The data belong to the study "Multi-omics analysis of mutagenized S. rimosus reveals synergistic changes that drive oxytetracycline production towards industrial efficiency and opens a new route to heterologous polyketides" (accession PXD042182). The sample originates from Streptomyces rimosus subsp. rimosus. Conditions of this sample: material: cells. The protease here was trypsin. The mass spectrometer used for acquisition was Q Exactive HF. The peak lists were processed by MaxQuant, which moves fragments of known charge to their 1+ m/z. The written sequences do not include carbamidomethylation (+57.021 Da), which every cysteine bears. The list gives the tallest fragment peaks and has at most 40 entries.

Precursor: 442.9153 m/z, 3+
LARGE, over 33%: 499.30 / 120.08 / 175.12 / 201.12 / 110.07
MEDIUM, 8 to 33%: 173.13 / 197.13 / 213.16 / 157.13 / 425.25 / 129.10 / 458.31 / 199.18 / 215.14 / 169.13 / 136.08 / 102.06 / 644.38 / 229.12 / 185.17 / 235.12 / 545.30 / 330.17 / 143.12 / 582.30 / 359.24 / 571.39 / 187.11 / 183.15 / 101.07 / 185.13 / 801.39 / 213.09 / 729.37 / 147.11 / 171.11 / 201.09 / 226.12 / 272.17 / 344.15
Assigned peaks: imm(Q) 101.07, imm(H) 110.07, imm(F) 120.08, imm(Y) 136.08, y1 175.12, b2 235.12, y4 499.30, b5 582.30, b6 729.37
Interpretation: HPYALFVPQVR (firm)
Elemental formula: C64H95N17O14 | Precursor mass error: -0.3 ppm | Matched intensity: 38% | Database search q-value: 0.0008 | Measured neutral mass: 1325.724 Da | Order not shown by the fragments: H1-P2, Y3-L5, P8-V10